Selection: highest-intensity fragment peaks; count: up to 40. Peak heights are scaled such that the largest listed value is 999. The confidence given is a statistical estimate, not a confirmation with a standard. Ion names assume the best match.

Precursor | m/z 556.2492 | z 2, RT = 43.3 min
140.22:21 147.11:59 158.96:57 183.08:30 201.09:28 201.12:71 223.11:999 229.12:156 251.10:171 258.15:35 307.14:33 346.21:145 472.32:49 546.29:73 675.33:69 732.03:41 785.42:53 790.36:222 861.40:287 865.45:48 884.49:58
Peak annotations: {"y1+": 147.11, "internal EA-H2O": 183.08, "internal EA": 201.09, "a2+": 223.11, "b2+": 251.10, "y2-NH3+": 258.15, "y3+": 346.21, "y5+": 546.29, "y6+": 675.33, "y7+": 790.36, "y8+": 861.40}
Matches:
1) SYADEAEAQK (prob. 99%)
Modified residues: none
Formula: C46H70N12O20
Calculated monoisotopic mass: 1110.4829 Da
Precursor mass error: +0.8 ppm
Share of listed intensity explained: 78%
Cleavages seen: 6 of 9
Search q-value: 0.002
From protein: SPOR domain-containing protein (B9G79_02770, A0A1Z3N5A6)
Protein positions: 204-213
Species: Bdellovibrio bacteriovorus
Residues the ladder does not order: S1-Y2, A6-E7, A8-Q9

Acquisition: Sample conditions: organism: Bdellovibrio bacteriovorus; material: cells; extract: whole cell extract; method: Q Exactive, HCD, 120 min gradient. The digest was prepared with trypsin. Fragmentation was carried out by HCD.